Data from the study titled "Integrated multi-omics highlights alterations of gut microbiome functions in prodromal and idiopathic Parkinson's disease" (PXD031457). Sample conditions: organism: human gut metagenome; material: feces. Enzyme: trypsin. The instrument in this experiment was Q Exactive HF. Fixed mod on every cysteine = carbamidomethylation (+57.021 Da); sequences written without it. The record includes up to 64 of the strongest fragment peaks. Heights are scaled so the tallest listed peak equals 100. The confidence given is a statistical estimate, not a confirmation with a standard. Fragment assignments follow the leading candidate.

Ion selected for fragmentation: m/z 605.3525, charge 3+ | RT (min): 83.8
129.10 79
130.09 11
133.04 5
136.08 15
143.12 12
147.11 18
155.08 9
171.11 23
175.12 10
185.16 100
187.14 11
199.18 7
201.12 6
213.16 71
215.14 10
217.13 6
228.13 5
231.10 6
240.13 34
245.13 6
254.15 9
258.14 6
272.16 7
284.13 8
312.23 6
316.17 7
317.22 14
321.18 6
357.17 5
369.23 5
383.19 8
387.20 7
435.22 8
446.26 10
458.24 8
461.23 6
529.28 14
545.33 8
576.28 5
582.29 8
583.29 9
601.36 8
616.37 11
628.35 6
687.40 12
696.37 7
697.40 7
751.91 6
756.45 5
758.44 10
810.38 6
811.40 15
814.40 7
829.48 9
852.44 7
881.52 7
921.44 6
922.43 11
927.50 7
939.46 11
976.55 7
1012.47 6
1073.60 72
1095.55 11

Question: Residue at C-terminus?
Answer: Lysine, i.e. K.

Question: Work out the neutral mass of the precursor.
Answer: Using (m/z − 1.00728) × 3, the mass is 1813.036 Da.

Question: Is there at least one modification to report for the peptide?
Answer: None.

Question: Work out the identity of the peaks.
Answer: 147.11 -> y1 +K, 317.22 -> y3 +GI, 446.26 -> y4 +E, 545.33 -> y5 +V, 616.37 -> y6 +A, 687.40 -> y7 +A, 758.44 -> y8 +A, 829.48 -> y9 +A, 976.55 -> y10 +F, 1073.60 -> y11 +P, 751.91 -> y15++, 213.16 -> b2 +VL, 312.23 -> b3 +V, 129.10 -> y1-H2O, 130.09 -> y1-NH3, 185.16 -> a2, 143.12 -> int VA-CO, 171.11 -> int VA, 217.13 -> int PF-CO, 231.10 -> int TE, 240.13 -> int EK-H2O, 245.13 -> int PF, 254.15 -> int VAT-H2O, 258.14 -> int EK, 272.16 -> int VAT, 316.17 -> int PFA, 387.20 -> int PFAA, 458.24 -> int PFAAA, 529.28 -> int PFAAAA

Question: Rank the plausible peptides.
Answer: VLVATEKPFAAAAVEGIK
Match confidence: confident, 99%

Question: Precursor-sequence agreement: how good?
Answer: The calculated m/z is 605.3523, so the error is +0.4 ppm.

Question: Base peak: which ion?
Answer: m/z 185.16: a2, the first 2 residues (VL), charge 1+, minus CO.

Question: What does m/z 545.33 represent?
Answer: The peak at m/z 545.33 is assigned to y5, which represents the last 5 residues (VEGIK), charge 1+.